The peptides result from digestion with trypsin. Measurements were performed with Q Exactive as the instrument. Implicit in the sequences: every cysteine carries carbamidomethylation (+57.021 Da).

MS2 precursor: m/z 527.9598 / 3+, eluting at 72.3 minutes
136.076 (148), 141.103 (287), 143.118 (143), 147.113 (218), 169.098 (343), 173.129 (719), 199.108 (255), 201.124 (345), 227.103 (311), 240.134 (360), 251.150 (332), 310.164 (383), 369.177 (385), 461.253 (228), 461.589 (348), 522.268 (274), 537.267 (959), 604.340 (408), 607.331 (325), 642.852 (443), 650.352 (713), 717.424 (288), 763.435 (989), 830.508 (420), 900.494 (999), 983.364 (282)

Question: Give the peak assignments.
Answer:
141.103	internal PA-CO
147.113	y1
169.098	internal PA
173.129	a2
201.124	b2
240.134	internal PAA
251.150	internal LH
369.177	internal PAAE
461.253	y12+++
461.589	y12+++ isotope
537.267	y4
607.331	y10++
642.852	y11++
650.352	y5
763.435	y6
900.494	y7

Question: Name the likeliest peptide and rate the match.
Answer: LSPAAELHLIFNEK, 0.99